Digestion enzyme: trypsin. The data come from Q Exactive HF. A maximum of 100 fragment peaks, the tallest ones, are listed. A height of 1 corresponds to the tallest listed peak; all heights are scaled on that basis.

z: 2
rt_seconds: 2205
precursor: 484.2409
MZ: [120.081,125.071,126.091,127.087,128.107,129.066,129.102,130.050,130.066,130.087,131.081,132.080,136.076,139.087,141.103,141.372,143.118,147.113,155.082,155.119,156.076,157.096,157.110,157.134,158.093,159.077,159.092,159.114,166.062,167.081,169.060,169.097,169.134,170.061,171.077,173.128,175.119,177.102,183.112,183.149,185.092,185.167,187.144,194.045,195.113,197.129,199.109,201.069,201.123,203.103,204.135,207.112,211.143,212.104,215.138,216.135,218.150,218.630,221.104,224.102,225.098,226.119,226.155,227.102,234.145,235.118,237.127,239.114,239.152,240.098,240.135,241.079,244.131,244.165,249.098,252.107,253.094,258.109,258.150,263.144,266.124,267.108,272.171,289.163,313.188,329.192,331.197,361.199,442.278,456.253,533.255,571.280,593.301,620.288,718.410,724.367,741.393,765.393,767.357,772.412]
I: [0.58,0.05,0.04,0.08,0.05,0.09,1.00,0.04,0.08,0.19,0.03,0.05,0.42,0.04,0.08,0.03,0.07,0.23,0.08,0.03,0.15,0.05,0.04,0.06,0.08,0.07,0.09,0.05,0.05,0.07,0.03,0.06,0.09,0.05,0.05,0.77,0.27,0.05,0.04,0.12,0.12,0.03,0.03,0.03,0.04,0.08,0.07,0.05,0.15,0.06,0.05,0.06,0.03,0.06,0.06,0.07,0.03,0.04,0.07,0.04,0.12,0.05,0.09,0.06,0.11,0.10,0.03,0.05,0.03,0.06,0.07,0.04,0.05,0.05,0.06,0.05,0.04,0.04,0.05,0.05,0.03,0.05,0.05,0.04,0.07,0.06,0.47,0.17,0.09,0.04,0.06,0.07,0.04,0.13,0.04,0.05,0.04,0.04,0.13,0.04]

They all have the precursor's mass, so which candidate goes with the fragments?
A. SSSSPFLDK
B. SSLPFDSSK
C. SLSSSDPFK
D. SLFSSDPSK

Answer: D

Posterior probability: 99%
Matched peaks:
m/z 129.102: y_1-H2O
m/z 173.128: a_2
m/z 120.081: imm(F)
m/z 331.197: y_3
m/z 147.113: y_1
m/z 130.087: y_1-NH3
m/z 201.123: b_2
m/z 767.357: y_7
m/z 620.288: y_6
m/z 234.145: y_2
m/z 313.188: y_3-H2O
m/z 216.135: y_2-H2O
m/z 533.255: y_5
m/z 183.112: b_2-H2O